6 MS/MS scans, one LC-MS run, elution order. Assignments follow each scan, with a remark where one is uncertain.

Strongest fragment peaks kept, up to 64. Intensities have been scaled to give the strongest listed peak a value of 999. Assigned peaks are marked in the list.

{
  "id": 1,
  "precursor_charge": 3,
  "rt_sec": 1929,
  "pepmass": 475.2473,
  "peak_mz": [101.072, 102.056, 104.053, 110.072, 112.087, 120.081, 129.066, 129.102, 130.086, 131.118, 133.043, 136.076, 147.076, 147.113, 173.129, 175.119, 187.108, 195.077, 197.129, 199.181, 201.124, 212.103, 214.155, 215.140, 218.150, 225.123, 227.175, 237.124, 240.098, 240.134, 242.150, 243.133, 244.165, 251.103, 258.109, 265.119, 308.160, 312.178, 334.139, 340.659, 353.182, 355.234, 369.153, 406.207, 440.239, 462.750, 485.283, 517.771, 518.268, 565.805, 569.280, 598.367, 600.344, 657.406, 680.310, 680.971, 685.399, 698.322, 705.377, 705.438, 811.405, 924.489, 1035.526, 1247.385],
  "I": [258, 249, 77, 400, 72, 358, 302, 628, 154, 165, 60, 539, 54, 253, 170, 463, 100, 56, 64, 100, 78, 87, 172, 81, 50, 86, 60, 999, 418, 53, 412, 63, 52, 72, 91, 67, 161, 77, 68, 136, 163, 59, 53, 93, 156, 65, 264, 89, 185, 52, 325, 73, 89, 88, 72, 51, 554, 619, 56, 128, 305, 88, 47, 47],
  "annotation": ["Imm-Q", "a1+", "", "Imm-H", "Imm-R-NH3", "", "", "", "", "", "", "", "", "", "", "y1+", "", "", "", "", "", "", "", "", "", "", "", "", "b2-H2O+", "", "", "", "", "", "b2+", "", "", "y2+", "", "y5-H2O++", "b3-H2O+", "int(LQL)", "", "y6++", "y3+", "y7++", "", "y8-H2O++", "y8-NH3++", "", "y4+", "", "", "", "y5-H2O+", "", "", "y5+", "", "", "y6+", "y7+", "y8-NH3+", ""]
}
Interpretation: EQLQLLEEQHR with an M+1 precursor
Estimated confidence: probable, 85%
Other possibilities: EQLQ[Deamidated]LLEEQHR [unlikely, 5%]
A deamidated peptide is hard to tell from a heavier isotope of the unmodified one.
PTMs: none; Elemental formula: C60H99N19O21; Monoisotopic mass: 1421.7263 Da; Backbone bonds with an ion: 8 of 10; Protein's organism: Homo sapiens

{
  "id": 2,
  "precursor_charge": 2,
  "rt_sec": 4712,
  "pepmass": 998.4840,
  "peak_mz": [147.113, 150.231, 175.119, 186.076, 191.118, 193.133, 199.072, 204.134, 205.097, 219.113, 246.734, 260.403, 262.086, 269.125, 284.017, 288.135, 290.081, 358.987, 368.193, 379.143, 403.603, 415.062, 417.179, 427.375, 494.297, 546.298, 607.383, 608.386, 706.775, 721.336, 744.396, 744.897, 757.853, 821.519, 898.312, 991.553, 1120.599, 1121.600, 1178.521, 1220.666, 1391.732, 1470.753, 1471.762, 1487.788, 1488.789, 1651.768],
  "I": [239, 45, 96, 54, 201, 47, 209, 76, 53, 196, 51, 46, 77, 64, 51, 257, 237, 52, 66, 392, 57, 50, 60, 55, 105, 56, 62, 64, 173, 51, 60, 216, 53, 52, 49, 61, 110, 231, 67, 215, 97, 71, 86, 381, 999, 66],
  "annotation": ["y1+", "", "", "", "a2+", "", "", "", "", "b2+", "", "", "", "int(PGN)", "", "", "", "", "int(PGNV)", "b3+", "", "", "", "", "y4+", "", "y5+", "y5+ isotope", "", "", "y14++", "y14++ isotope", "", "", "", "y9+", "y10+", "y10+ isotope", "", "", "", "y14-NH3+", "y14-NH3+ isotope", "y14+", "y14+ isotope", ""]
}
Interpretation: AFC[Carbamidomethyl]EPGNVENNGVLSFIK with an M+1 precursor
Estimated confidence: possible, 50%
Other possibilities: AFC[Carbamidomethyl]EPGNVENN[Deamidated]GVLSFIK [unlikely, 25%]; AFC[Carbamidomethyl]EPGN[Deamidated]VENNGVLSFIK [unlikely, 10%]
Protein's organism: Homo sapiens

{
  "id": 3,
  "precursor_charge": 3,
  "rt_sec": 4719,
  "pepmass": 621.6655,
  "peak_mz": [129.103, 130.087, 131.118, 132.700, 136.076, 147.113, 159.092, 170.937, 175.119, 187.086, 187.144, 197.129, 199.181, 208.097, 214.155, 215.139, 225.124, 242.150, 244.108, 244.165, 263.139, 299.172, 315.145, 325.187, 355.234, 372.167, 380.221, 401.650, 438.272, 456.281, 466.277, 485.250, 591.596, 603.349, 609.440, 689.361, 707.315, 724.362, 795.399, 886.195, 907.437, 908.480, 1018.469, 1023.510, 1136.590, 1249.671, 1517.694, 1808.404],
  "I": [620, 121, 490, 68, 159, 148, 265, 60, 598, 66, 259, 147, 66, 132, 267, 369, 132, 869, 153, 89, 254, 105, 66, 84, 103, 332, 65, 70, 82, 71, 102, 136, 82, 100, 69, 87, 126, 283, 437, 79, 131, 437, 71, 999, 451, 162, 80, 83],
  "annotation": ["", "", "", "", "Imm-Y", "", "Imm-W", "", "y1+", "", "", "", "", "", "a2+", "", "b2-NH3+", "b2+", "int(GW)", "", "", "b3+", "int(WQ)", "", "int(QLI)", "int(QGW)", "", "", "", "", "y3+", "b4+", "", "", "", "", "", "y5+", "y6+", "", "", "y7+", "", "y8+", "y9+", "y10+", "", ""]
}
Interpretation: LQGWQLIDLAEEYKR with an M+1 precursor
Estimated confidence: probable, 90%
Other possibilities: none in contention
PTMs: none; Elemental formula: C85H132N22O25; Monoisotopic mass: 1860.9734 Da; Backbone bonds with an ion: 11 of 14; Protein's organism: Homo sapiens

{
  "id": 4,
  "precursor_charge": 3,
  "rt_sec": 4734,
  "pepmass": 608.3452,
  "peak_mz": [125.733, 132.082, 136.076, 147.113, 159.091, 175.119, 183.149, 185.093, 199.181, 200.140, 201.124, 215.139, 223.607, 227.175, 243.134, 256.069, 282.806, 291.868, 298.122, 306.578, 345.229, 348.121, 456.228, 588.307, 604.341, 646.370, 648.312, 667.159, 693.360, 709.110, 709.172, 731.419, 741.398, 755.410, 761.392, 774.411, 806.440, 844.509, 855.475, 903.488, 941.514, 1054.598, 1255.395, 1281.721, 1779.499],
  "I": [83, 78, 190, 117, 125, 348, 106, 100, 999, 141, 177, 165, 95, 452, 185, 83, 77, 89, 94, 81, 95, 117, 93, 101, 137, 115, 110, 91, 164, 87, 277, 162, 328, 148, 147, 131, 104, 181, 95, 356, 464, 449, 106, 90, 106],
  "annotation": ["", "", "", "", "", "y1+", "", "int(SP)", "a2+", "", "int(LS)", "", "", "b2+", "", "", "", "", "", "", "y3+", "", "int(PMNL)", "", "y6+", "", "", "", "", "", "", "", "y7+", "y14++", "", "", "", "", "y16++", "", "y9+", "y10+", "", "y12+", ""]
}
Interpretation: LLSPMNLLSLHTASGLR
Estimated confidence: confident, 99%
Other possibilities: none in contention
PTMs: none; Elemental formula: C80H139N23O23S; Monoisotopic mass: 1822.0135 Da; Backbone bonds with an ion: 10 of 16; Protein's organism: Homo sapiens

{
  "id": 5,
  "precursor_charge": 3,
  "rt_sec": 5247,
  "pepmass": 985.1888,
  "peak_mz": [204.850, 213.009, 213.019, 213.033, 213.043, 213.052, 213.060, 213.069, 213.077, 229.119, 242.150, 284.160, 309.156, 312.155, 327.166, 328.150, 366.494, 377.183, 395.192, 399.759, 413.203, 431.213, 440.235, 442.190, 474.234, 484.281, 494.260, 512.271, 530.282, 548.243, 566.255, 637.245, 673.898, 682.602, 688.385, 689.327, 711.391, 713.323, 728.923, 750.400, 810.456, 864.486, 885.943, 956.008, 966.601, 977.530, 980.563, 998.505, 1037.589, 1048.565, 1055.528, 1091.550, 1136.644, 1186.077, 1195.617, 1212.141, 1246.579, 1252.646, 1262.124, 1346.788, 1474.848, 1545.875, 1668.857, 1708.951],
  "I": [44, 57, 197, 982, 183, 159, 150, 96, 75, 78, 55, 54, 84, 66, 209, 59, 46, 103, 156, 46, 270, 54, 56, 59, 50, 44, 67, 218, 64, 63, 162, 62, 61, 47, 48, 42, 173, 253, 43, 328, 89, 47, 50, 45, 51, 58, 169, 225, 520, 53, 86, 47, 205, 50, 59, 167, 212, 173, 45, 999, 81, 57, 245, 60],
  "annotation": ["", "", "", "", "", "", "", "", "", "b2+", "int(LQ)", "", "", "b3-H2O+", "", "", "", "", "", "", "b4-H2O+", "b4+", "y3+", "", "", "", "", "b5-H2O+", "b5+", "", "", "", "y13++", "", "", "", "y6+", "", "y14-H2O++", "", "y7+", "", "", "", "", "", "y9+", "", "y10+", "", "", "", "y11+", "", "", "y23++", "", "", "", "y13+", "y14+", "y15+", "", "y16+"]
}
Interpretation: EVTTVLQADSAEYAQPLVGGIVGTLHQR with an M+1 precursor
Estimated confidence: probable, 90%
Other possibilities: none in contention
PTMs: none; Elemental formula: C129H210N36O43; Monoisotopic mass: 2951.5352 Da; Backbone bonds with an ion: 13 of 27; Protein's organism: Homo sapiens

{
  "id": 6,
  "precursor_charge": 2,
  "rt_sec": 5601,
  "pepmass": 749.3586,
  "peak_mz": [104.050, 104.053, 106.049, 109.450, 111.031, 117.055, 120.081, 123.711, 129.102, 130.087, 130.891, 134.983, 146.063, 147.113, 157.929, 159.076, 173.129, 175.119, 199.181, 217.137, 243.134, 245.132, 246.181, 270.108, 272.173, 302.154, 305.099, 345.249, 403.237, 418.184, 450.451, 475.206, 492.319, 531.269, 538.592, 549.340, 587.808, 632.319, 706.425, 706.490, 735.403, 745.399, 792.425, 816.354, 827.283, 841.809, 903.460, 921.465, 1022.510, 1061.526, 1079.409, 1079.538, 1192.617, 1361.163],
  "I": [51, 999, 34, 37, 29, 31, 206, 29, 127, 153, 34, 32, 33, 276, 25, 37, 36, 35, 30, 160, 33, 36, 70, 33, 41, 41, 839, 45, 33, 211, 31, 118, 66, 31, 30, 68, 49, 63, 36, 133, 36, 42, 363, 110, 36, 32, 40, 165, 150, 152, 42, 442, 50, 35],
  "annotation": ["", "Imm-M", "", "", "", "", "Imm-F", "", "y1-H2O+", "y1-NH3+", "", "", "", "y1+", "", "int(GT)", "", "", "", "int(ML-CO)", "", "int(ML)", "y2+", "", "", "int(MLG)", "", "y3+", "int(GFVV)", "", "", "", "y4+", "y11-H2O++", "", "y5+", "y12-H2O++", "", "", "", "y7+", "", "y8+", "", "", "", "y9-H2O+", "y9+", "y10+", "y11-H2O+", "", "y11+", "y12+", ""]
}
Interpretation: [Carbamyl]-MMLGTEGGEGFVVK
Estimated confidence: confident, 99%
Other possibilities: none in contention
PTMs: carbamylation on the N-terminus; Elemental formula: C64H104N16O21S2; Monoisotopic mass: 1496.7003 Da; Backbone bonds with an ion: 11 of 13; Protein's organism: Homo sapiens

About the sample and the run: The sample comes from Homo sapiens. Conditioned medium fractionated with 30 kDa and 3 kDa spin filters; cell lysate short SDS-PAGE and in-gel digestion; nanoUPLC C18 reversed phase coupled to a Q Exactive Plus, positive mode, top-12 HCD, label-free. Protease: trypsin. Fragmentation method: HCD.